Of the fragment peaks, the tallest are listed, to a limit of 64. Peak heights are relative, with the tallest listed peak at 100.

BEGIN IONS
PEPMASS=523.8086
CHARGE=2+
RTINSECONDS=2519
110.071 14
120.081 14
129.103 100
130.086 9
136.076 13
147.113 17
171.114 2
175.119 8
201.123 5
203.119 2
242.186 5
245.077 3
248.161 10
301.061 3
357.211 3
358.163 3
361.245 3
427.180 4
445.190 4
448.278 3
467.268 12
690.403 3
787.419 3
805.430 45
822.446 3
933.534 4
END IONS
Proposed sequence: LKDELSLTK, probability 99%
Modified residues: none | Monoisotopic mass: 1045.6019 Da | Explained intensity: 74% | Bond coverage: 7 of 8 | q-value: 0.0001 | Neutral mass: 1045.603 Da | Order not shown by the fragments: E4-L5
Fragment assignments:
m/z 147.113: y1
m/z 248.161: y2
m/z 361.245: y3
m/z 448.278: y4
m/z 690.403: y6
m/z 805.430: y7
m/z 933.534: y8
m/z 467.268: y8^2+
m/z 242.186: b2
m/z 357.211: b3
m/z 129.103: y1-H2O
m/z 130.086: y1-NH3
m/z 787.419: y7-H2O
m/z 358.163: int(DEL)

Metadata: The sample analysed here came from Solanum lycopersicum. Digestion protease: trypsin. Instrument used: Q Exactive.